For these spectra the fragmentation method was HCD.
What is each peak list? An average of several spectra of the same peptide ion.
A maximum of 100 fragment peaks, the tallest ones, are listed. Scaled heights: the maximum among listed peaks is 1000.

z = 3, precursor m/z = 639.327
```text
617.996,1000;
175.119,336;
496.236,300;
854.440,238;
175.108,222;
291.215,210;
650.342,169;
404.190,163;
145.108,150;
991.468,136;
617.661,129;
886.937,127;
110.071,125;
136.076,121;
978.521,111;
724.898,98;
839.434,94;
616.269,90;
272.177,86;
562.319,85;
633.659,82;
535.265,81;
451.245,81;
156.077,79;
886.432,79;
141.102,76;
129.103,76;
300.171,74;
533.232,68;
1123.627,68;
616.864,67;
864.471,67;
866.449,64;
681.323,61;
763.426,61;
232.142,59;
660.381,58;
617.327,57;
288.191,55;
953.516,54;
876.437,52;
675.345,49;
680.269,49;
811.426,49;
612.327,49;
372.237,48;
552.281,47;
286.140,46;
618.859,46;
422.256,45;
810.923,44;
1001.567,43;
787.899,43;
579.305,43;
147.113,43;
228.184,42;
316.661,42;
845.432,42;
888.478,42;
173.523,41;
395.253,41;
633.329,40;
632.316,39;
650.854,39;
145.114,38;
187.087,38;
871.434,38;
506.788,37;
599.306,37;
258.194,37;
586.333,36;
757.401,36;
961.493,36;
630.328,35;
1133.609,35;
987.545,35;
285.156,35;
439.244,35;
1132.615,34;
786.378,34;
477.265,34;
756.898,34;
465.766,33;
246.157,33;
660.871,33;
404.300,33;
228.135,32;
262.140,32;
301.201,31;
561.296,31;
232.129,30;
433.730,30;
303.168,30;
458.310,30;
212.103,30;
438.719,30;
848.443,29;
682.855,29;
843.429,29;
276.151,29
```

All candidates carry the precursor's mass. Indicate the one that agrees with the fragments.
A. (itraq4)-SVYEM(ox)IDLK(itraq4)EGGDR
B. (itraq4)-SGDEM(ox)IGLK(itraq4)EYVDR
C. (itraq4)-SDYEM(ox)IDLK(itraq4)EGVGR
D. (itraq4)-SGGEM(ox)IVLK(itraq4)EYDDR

Answer: B

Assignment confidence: secure
Peaks accounted for: {"136.076": "imm(Y)", "145.108": "cleaved tag", "175.119": "y1", "232.142": "b1", "404.190": "b3", "477.265": "y6++", "533.232": "b4", "552.281": "y4", "562.319": "y8++", "616.269": "b5-CH4SO", "617.996": "precursor-CH4SO+++", "618.859": "y9++", "633.329": "precursor-H2O+++", "633.659": "precursor-NH3+++", "680.269": "b5", "681.323": "y5", "682.855": "b10++", "724.898": "y11-CH4SO++", "756.898": "y11++", "757.401": "y11++ iso1", "786.378": "b7-CH4SO", "871.434": "b13++", "953.516": "y6", "1123.627": "y8"}